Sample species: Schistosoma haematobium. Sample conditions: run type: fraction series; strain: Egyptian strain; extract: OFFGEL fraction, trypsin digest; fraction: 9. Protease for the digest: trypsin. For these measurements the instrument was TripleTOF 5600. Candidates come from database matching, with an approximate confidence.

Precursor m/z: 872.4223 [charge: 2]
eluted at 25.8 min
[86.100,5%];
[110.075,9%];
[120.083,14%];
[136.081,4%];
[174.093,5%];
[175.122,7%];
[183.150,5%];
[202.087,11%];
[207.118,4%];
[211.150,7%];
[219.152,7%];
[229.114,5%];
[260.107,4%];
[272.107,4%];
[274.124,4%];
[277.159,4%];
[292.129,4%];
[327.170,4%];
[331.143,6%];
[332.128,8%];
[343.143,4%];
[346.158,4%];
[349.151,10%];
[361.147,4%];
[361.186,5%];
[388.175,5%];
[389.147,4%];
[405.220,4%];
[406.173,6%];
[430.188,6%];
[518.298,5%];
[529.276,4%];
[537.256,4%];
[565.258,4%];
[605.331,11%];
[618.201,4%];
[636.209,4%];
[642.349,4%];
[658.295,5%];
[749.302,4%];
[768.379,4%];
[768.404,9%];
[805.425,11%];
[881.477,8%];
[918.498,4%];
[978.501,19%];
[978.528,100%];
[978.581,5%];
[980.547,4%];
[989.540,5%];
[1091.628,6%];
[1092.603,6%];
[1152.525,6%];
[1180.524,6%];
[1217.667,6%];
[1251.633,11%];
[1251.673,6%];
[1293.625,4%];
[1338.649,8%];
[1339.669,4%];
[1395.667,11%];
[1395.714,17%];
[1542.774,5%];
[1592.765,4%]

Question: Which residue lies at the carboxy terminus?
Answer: Arginine, written R.

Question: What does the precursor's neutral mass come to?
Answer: Taking the proton mass 1.00728 off the m/z and then multiplying by 2 gives 1742.830 Da.

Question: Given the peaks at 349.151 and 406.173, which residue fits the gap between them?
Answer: The step is 57.022; glycine (G) has residue mass 57.021 and matches it.

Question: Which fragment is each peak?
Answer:
120.083 imm F
175.122 y1
274.124 int. C(cam)I
292.129 int. SFG
331.143 b3-18
332.128 b3-17
349.151 b3
388.175 y3-17
389.147 b4-17
406.173 b4
518.298 y4
605.331 y5
636.209 b6-17
749.302 b7-17
768.379 y6
881.477 y7
978.528 y8
1091.628 y9
1251.633 y10
1338.649 y11
1395.714 y12
1542.774 y13

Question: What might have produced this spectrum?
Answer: NSFGSC(cam)IPLYSLTER (confidence 0.99)

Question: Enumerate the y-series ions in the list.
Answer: y1, y4, y5, y6, y7, y8, y9, y10, y11, y12 and y13.

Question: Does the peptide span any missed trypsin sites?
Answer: No missed cleavages.

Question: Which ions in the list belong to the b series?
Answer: b3 and b4.

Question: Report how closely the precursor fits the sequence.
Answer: Error +0.2 ppm vs. calculated m/z 872.4222.